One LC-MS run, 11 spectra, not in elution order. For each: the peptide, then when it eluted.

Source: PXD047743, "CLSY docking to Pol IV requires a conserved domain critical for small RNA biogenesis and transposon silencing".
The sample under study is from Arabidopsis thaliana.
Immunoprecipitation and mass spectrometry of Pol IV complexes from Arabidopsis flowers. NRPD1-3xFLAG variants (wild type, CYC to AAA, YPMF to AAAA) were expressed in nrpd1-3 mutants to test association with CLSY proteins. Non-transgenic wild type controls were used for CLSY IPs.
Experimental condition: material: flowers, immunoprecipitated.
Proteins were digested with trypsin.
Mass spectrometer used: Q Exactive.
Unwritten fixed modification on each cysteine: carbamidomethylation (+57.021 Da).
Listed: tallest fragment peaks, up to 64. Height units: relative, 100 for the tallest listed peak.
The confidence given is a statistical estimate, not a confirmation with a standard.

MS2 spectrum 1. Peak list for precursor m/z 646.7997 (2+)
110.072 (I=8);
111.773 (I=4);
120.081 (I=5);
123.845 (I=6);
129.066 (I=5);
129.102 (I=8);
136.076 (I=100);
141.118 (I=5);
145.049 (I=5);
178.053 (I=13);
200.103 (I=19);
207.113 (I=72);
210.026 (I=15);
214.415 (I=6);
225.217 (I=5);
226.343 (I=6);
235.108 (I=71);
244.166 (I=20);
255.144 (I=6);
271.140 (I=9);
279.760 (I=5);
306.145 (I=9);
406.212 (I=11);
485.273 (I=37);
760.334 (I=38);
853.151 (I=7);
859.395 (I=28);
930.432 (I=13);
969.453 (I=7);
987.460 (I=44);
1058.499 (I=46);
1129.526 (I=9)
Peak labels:
244.166 → y2 +PK
485.273 → y5 +PGS
760.334 → y7 +DC
859.395 → y8 +V
930.432 → y9 +A
987.460 → y10 +G
1058.499 → y11 +A
1129.526 → y12 +A
235.108 → b2 +YA
306.145 → b3 +A
129.102 → y1-H2O
969.453 → y10-H2O
207.113 → a2
129.066 → int. AG
200.103 → int. AAG
271.140 → int. AAGA
136.076 → immonium Y
Best hit: YAAGAVDCPGSPK (very strong, 99%)
tR = 47.9 min

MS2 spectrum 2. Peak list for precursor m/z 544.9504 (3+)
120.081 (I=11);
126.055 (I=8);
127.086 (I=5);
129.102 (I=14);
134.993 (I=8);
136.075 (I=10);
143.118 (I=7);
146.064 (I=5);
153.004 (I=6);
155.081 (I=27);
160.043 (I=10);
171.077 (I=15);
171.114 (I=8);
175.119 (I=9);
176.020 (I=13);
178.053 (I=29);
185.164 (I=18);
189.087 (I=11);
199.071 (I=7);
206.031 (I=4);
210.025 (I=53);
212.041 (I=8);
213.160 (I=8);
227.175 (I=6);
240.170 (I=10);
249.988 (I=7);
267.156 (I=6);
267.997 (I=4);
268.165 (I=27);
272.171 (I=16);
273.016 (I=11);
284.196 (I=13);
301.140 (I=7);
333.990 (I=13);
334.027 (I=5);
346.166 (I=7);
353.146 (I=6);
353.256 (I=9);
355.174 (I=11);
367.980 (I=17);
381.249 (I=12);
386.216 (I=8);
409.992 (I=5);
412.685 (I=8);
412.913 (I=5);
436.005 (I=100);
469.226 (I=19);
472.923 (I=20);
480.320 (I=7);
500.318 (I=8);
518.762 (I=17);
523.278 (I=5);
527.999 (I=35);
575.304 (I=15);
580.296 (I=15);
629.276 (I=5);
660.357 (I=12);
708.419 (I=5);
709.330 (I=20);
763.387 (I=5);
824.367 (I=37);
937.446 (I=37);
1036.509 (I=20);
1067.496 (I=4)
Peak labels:
175.119 → y1 +R
272.171 → y2 +P
386.216 → y3 +N
523.278 → y4 +H
580.296 → y5 +G
709.330 → y6 +E
355.174 → y6^2+
824.367 → y7 +D
412.685 → y7^2+
937.446 → y8 +L
469.226 → y8^2+
1036.509 → y9 +V
518.762 → y9^2+
575.304 → y10^2+ +L
660.357 → y12^2+ +GL
472.923 → y13^3+ +P
346.166 → y6-H2O^2+
199.071 → b2-H2O
353.146 → b4-H2O
189.087 → a2
268.165 → int. PGL
284.196 → int. GLL
381.249 → int. PGLL
480.320 → int. PGLLV
Best hit: ESPGLLVLDEGHNPR (very strong, 99%)
tR = 85.3 min

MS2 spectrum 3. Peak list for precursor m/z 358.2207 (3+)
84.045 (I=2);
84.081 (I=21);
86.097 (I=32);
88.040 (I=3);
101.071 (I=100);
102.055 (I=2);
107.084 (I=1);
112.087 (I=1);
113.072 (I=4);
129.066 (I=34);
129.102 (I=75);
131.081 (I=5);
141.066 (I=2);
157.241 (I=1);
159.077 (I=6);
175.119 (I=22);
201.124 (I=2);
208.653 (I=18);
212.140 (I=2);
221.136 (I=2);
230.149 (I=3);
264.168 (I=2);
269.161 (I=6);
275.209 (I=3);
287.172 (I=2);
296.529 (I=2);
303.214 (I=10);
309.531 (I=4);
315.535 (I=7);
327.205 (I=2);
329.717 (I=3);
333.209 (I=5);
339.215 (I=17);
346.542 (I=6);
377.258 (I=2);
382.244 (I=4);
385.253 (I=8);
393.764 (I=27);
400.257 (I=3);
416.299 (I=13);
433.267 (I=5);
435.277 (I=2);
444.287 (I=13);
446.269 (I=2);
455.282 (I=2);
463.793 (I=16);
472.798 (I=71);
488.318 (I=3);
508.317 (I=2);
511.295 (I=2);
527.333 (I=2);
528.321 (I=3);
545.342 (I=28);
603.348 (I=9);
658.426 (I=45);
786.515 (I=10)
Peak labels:
175.119 → y1 +R
416.299 → y3 +KL
208.653 → y3^2+
545.342 → y4 +E
658.426 → y5 +L
329.717 → y5^2+
230.149 → b2 +KT
527.333 → y4-H2O
264.168 → y4-H2O^2+
212.140 → b2-H2O
84.045 → immonium E-H2O
84.081 → immonium K-NH3
86.097 → immonium L/I
102.055 → immonium E
112.087 → immonium R-NH3
Best hit: KTANLEKLR (very strong, 99%)
tR = 25.9 min

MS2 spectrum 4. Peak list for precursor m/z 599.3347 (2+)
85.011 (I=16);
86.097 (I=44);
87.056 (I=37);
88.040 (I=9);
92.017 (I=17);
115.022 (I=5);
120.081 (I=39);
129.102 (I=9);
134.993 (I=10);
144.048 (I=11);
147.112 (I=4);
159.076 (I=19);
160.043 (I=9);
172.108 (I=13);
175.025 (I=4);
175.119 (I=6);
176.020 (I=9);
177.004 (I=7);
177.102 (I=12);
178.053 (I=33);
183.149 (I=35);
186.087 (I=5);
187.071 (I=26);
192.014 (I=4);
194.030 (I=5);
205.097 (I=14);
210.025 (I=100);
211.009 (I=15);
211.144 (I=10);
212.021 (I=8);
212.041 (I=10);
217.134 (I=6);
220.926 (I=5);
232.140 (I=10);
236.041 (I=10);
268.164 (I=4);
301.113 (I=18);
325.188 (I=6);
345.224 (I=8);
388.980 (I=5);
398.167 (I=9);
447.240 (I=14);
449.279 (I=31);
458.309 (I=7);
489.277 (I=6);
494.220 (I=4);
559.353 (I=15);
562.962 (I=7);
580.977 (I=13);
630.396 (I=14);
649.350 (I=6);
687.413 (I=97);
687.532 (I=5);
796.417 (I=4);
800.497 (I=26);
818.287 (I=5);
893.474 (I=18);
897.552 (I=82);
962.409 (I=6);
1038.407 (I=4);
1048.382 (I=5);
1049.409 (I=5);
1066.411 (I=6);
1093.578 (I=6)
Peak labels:
175.119 → y1 +R
232.140 → y2 +G
345.224 → y3 +I
458.309 → y4 +L
559.353 → y5 +T
630.396 → y6 +A
687.413 → y7 +G
800.497 → y8 +I
897.552 → y9 +P
449.279 → y9^2+
187.071 → b2 +DA
301.113 → b3 +N
398.167 → b4 +P
494.220 → b5-NH3
88.040 → a1
159.076 → a2
183.149 → int. PI-CO
186.087 → int. AN
211.144 → int. PI
268.164 → int. PIG
325.188 → int. NPI
86.097 → immonium L/I
87.056 → immonium N
Best hit: DANPIGATLIGR (very strong, 99%)
tR = 99.1 min

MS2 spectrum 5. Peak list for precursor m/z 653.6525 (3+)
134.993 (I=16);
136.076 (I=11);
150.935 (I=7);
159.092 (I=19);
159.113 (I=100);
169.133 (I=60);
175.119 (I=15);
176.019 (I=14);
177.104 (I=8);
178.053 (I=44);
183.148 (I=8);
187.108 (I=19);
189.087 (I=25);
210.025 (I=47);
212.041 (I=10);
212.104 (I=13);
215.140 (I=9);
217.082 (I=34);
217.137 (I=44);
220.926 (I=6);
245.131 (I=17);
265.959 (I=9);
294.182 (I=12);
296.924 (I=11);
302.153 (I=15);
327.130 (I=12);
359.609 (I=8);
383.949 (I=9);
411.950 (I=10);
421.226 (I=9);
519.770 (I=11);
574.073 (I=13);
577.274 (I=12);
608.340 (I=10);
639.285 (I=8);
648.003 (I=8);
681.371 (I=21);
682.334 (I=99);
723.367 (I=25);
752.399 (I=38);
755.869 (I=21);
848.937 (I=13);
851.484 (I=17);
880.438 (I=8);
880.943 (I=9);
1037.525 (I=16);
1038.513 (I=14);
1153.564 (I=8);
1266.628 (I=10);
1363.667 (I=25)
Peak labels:
175.119 → y1 +R
681.371 → y5
752.399 → y6 +A
851.484 → y7 +V
1037.525 → y9 +GE
1266.628 → y11 +ND
1363.667 → y12 +P
682.334 → y12^2+
755.869 → y13^2+ +F
245.131 → b2 +LM
302.153 → b3 +G
217.137 → a2
327.130 → int. PND
136.076 → immonium Y
Best hit: LMGFFPNDGEVASYQKR (very strong, 99%)
tR = 106.2 min

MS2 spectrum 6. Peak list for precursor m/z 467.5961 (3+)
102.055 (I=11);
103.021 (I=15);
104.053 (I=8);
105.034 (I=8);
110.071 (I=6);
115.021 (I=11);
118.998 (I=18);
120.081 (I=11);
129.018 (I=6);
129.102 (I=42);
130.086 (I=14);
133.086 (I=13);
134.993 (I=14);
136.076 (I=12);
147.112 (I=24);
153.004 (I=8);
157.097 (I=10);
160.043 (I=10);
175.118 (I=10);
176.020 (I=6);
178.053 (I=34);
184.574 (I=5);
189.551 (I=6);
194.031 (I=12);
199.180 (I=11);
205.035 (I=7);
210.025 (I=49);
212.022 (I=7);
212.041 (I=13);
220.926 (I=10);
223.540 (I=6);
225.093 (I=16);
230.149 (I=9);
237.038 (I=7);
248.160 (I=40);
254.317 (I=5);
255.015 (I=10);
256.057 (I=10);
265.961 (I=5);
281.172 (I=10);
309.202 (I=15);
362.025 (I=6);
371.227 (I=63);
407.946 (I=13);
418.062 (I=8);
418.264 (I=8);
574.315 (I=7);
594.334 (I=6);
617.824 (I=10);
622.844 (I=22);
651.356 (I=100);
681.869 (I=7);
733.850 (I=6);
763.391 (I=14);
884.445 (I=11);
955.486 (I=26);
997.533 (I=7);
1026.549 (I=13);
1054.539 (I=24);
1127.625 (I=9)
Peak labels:
147.112 → y1 +K
248.160 → y2 +T
418.264 → y4 +AV
594.334 → y10^2+
622.844 → y11^2+ +G
651.356 → y12^2+ +G
157.097 → b2 +VG
130.086 → y1-NH3
230.149 → y2-H2O
129.102 → a2
102.055 → immonium E
Best hit: VGGLRELEEAVTK (very strong, 99%)
tR = 99.7 min

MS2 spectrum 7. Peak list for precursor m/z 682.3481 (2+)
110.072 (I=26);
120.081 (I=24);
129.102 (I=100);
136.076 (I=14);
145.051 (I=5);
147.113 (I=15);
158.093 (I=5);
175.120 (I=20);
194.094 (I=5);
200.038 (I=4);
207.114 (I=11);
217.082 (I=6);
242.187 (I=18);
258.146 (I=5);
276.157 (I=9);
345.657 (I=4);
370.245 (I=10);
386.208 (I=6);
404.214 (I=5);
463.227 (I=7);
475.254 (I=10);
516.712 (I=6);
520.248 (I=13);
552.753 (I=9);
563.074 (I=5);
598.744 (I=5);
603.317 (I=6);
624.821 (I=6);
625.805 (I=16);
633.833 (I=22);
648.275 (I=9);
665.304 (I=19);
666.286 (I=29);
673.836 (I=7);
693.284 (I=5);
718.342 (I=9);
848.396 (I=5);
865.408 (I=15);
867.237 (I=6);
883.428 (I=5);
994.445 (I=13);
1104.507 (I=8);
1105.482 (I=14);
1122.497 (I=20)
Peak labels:
147.113 → y1 +K
276.157 → y2 +E
404.214 → y3 +Q
475.254 → y4 +A
603.317 → y5 +Q
718.342 → y6 +D
865.408 → y7 +F
994.445 → y8 +E
1122.497 → y9 +Q
625.805 → y10^2+ +K
242.187 → b2 +LK
370.245 → b3 +Q
129.102 → y1-H2O
258.146 → y2-H2O
386.208 → y3-H2O
1104.507 → y9-H2O
1105.482 → y9-NH3
552.753 → y9-H2O^2+
673.836 → precursor-NH3^2+
120.081 → immonium F
Best hit: LKQEFDQAQEK (very strong, 99%)
tR = 34.9 min

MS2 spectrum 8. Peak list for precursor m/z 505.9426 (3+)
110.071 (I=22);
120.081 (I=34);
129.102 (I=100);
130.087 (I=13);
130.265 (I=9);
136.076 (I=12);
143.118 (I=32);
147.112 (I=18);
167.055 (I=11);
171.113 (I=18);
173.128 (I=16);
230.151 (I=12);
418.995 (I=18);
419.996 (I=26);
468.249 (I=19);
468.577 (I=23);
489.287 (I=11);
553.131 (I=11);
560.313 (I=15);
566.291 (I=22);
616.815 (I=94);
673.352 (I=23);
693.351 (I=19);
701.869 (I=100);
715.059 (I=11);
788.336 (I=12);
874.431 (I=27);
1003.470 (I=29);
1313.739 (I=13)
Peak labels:
147.112 → y1 +K
560.313 → y4 +QRE
874.431 → y7 +NAE
1003.470 → y8 +E
566.291 → y9^2+ +K
616.815 → y10^2+ +T
673.352 → y11^2+ +I
701.869 → y12^2+ +G
468.249 → y12^3+
171.113 → b2 +LG
129.102 → y1-H2O
130.087 → y1-NH3
693.351 → y12-NH3^2+
143.118 → a2
230.151 → int. TK
Best hit: LGITKENAEQREK (very strong, 99%)
tR = 28.9 min

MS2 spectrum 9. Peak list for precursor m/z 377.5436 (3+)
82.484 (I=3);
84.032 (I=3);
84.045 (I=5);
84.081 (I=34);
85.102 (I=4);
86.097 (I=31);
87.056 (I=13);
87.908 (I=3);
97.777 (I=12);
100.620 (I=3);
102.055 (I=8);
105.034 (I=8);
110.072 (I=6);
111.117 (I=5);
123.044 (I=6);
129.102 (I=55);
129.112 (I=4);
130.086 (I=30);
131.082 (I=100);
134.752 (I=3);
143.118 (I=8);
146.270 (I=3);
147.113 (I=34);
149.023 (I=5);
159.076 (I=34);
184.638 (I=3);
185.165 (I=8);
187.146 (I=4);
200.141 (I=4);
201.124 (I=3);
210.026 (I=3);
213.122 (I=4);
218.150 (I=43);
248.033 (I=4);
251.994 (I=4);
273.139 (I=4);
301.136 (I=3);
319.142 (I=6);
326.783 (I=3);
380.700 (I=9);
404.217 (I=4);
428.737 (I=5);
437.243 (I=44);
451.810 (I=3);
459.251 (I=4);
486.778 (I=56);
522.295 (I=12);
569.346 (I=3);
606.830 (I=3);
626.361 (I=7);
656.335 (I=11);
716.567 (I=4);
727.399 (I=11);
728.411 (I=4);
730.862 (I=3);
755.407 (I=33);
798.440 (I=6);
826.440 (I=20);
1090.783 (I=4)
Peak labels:
147.113 → y1 +K
218.150 → y2 +A
404.217 → y4 +GE
380.700 → y7^2+ +RAE
437.243 → y8^2+ +I
486.778 → y9^2+ +V
522.295 → y10^2+ +A
159.076 → b2 +SA
129.102 → y1-H2O
130.086 → y1-NH3
200.141 → y2-H2O
201.124 → y2-NH3
131.082 → a2
84.045 → immonium E-H2O
84.081 → immonium K-NH3
86.097 → immonium L/I
102.055 → immonium E
Best hit: SAVIRAEGEAK (very strong, 99%)
tR = 24.8 min

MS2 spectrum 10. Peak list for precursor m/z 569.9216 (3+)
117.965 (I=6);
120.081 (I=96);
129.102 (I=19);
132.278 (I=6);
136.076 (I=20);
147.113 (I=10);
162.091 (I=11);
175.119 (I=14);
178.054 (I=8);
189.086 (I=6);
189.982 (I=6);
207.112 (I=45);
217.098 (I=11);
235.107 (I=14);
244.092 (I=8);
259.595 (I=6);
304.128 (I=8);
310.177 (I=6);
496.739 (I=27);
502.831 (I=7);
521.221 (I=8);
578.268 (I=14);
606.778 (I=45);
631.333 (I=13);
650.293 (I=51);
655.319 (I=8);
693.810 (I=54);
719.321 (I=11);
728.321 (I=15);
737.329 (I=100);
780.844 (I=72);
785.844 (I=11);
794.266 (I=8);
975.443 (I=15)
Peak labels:
175.119 → y1 +R
496.739 → y10^2+
578.268 → y11^2+ +Y
606.778 → y12^2+ +G
650.293 → y13^2+ +S
693.810 → y14^2+ +S
737.329 → y15^2+ +S
780.844 → y16^2+ +S
235.107 → b2 +FS
975.443 → y10-NH3
728.321 → y15-H2O^2+
217.098 → b2-H2O
304.128 → b3-H2O
207.112 → a2
120.081 → immonium F
136.076 → immonium Y
Best hit: FSSSSGYGGGSSRVCGR (very strong, 99%)
tR = 42.4 min

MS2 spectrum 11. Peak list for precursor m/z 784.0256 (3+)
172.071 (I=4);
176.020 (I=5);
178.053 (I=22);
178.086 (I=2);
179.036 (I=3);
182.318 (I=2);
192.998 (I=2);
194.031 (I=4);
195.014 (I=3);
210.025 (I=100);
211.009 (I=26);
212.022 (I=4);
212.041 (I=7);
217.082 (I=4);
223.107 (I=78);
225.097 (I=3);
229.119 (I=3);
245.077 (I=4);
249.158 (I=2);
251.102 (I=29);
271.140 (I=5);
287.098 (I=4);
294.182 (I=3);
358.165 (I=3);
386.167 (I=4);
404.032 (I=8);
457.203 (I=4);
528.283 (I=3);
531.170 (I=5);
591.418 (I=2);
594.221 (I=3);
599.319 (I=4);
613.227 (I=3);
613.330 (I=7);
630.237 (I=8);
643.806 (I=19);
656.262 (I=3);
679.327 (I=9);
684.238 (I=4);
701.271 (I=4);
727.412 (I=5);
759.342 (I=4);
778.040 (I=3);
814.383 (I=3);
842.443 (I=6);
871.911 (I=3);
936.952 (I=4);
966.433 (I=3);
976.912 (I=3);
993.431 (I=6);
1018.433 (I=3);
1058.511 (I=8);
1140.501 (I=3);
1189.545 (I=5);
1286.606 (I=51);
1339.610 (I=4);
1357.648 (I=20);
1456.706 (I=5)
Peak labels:
294.182 → y2 +FK
528.283 → y4 +SF
599.319 → y5 +A
727.412 → y6 +K
842.443 → y7 +D
1058.511 → y9 +TD
1189.545 → y10 +M
1286.606 → y11 +P
643.806 → y11^2+
1357.648 → y12 +A
679.327 → y12^2+
1456.706 → y13 +V
814.383 → y15^2+ +GN
871.911 → y16^2+ +D
251.102 → b2 +SY
993.431 → b9
1339.610 → y12-H2O
223.107 → a2
172.071 → int. GN
217.082 → int. TD
229.119 → int. ID
245.077 → int. DE
271.140 → int. GNV
287.098 → int. DGN
386.167 → int. DGNV
Best hit: SYIDEDGNVAPMTDDKASFFK (very strong, 99%)
tR = 111.5 min